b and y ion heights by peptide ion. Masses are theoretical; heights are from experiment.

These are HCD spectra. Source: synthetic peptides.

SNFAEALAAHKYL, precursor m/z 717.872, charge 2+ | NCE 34
132.10	2	y1
202.08	100	b2
295.17	7	y2
349.15	40	b3
408.24	15	y7++
420.19	9	b4
423.26	16	y3
443.76	1	y8++
543.80	2	y10++
549.23	3	b5
560.32	19	y4
617.33	2	y11++
620.27	4	b6
631.36	9	y5
702.39	13	y6
733.35	2	b7
815.48	11	y7
886.51	14	y8
1015.56	15	y9
1086.59	19	y10
1140.58	3	b11
1233.66	6	y11

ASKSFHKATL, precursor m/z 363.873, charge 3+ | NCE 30
132.10	100	y1
159.08	34	b2
233.15	70	y2
285.17	12	y5++
358.71	9	y6++
374.20	12	b4
393.72	46	b7++
402.22	15	y7++
429.24	31	b8++
432.28	50	y4
466.27	38	y8++
479.76	16	b9++
509.79	78	y9++
569.34	54	y5
658.33	14	b6
716.41	15	y6
786.43	20	b7
803.44	56	y7

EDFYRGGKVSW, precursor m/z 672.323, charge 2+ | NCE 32
205.10	64	y1
245.08	16	b2
292.13	100	y2
391.20	3	y3
392.15	5	b3
477.23	3	b8++
519.29	1	y4
526.76	37	b9++
550.29	24	y9++
570.28	37	b10++
607.80	7	y10++
633.34	3	y6
711.31	13	b5
768.33	2	b6
789.44	5	y7
825.35	10	b7
952.50	10	y8
953.45	65	b8
1052.52	39	b9
1099.57	6	y9
1139.55	10	b10
1214.60	3	y10

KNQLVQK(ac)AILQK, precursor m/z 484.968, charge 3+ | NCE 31
147.11	26	y1
242.65	3	b4++
243.15	11	b2
251.17	2	y4++
275.17	31	y2
292.18	4	b5++
371.20	30	b3
371.74	9	y6++
388.26	70	y3
435.77	11	y7++
441.26	25	b7++
476.78	6	b8++
484.29	84	b4
485.31	32	y8++
501.34	55	y4
533.32	2	b9++
572.38	100	y5
583.36	60	b5
711.41	33	b6
742.48	58	y6
870.54	22	y7
881.52	6	b7
952.56	10	b8
969.61	2	y8
1065.64	4	b9

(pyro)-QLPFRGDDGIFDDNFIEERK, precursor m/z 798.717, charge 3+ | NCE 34
147.11	9	y1
225.12	3	b2
303.21	18	y2
322.18	5	b3
337.70	2	y5++
411.23	8	y6++
432.26	30	y3
456.71	2	b8++
468.25	7	y7++
469.24	2	b4
485.22	2	b9++
525.76	7	y8++
561.30	54	y4
583.28	5	y9++
625.35	7	b5
656.81	8	y10++
674.38	59	y5
682.37	2	b6
787.35	1	b14++
797.39	14	b7
821.45	27	y6
860.88	2	b15++
912.42	44	b8
935.49	24	y7
969.44	100	b9
1050.52	21	y8
1082.53	70	b10
1085.51	2	y18++
1124.52	1	b19++
1165.55	27	y9
1229.59	9	b11
1312.62	20	y10
1344.62	9	b12
1459.65	13	b13
1573.69	9	b14
1720.76	1	b15

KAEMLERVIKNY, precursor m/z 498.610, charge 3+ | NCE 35
182.08	100	y1
200.14	16	b2
296.12	66	y2
329.18	9	b3
396.74	9	y6++
424.22	34	y3
429.73	25	b7++
460.22	6	b4
479.26	28	b8++
517.80	12	y8++
535.80	44	b9++
537.30	6	y4
573.31	6	b5
583.32	28	y9++
599.85	66	b10++
647.84	44	y10++
656.87	22	b11++
683.36	87	y11++
702.35	3	b6
792.47	3	y6
921.52	12	y7
957.52	3	b8
1034.60	9	y8
1070.60	47	b9
1165.64	6	y9

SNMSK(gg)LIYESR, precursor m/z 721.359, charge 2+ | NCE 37
175.12	21	y1
202.08	83	b2
262.15	58	y2
333.12	8	b3
391.19	21	y3
420.15	2	b4
554.26	70	y4
667.34	76	y5
775.38	3	b6
780.43	100	y6
1022.56	31	y7
1109.59	60	y8
1240.64	17	y9

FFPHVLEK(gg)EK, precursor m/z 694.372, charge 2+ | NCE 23
147.11	1	y1
295.14	6	b2
498.78	2	y7++
518.29	2	y3
529.26	2	b4
547.30	100	y8++
620.84	4	y9++
628.32	4	b5
647.34	2	y4
741.41	1	b6
760.42	7	y5
859.49	5	y6
870.45	1	b7
996.55	3	y7
1093.60	12	y8
1241.63	1	b9

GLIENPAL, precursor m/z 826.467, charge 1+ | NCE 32
171.11	8	b2
203.14	7	y2
284.20	22	b3
300.19	100	y3
413.24	12	b4
414.23	12	y4
527.28	6	b5
624.34	4	b6
695.37	4	b7

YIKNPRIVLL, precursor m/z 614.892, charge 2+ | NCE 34
132.10	9	y1
245.19	10	y2
277.15	8	b2
386.73	5	b6++
443.27	4	b7++
476.82	20	y8++
492.80	6	b8++
519.29	11	b4
533.36	4	y9++
549.35	5	b9++
613.44	4	y5
710.49	69	y6
772.45	2	b6
824.54	67	y7
885.53	4	b7
952.63	100	y8
984.60	12	b8
1065.71	6	y9
1097.68	5	b9

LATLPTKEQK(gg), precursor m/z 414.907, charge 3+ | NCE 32
185.13	57	b2
261.16	24	y1
286.18	33	b3
389.21	10	y2
422.73	85	y6++
518.26	6	y3
646.35	28	y4
747.40	35	y5
844.45	100	y6